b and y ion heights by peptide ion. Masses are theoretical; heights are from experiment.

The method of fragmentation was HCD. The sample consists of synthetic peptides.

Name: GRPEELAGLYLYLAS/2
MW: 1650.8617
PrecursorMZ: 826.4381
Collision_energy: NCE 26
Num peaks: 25
106.050 13 y1
177.087 65 y2
214.130 29 b2
290.171 68 y3
440.225 58 b4
453.234 86 y4
462.251 139 b9++
543.783 545 b10++
566.318 34 y5
569.268 38 b5
600.325 999 b11++
681.856 905 b12++
682.352 482 b6
729.382 38 y6
738.398 390 b13++
753.389 87 b7
773.917 169 b14++
797.927 50 y14++
810.410 40 b8
923.495 231 b9
1086.558 330 b10
1199.642 505 b11
1362.705 351 b12
1438.746 12 y13
1475.789 41 b13

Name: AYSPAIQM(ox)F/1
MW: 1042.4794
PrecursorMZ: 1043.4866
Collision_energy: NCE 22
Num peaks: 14
166.086 4 y1
313.122 47 y2
322.140 6 b3
419.193 4 b4
441.180 401 y3
490.230 58 b5
554.264 121 y4
603.314 181 b6
625.301 8 y5
722.354 999 y6
731.372 233 b7
809.386 388 y7
878.408 221 b8
972.450 4 y8

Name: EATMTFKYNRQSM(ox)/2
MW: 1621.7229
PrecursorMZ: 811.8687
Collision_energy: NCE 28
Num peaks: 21
166.053 181 y1
201.087 124 b2
253.085 181 y2
302.135 492 b3
433.175 92 b4
534.223 132 b5
537.245 125 y4
545.261 157 y8++
595.785 392 y9++
651.288 319 y5
661.305 311 y10++
711.829 609 y11++
729.346 170 b12++
747.347 481 y12++
814.351 999 y6
942.446 646 y7
972.450 80 b8
1089.515 568 y8
1190.562 424 y9
1321.603 87 y10
1422.650 71 y11